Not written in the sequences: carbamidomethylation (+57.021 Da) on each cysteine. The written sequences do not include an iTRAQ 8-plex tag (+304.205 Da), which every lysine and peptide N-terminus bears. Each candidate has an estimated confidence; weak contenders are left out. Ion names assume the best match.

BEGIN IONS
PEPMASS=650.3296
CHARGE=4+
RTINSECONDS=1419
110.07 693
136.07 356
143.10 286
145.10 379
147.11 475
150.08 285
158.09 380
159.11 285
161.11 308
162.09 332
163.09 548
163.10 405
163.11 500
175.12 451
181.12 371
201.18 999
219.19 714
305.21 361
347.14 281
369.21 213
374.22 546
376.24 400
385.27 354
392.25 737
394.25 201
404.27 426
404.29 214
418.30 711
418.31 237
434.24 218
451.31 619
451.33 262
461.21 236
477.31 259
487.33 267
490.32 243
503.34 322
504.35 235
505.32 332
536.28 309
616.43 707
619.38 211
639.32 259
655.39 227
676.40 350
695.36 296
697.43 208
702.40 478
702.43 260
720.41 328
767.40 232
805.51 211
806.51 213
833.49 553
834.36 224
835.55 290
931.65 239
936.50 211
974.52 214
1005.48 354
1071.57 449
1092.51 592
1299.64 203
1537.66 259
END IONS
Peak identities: 175.12 is y(1), 639.32 is y(5), 1005.48 is y(8), 1092.51 is y(9), 1537.66 is y(13), 392.25 is b(1), 505.32 is b(2), 619.38 is b(4), 720.41 is b(5), 833.49 is b(6), 158.09 is y(1)-NH3, 487.33 is b(2)-H2O, 702.40 is b(5)-H2O, 805.51 is a(6), 1299.64 is p++, 110.07 is imm. H, 305.21 is whole tag
Peptide call: SLGGTLVESTEQSTHQETFSR [confident]
Molecular formula: C102[13C]7H176N31[15N]O41
Monoisotopic mass: 2597.2876 Da
Explained intensity: 29%
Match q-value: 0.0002

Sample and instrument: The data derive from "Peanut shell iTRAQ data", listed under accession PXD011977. Derived from Arachis hypogaea. Sample conditions: run type: fraction series; material: shell; extract: high-pH reversed-phase peptide fraction; itraq channels: mixed treatment conditions. For digestion, trypsin was used. Spectra were acquired on TripleTOF 5600.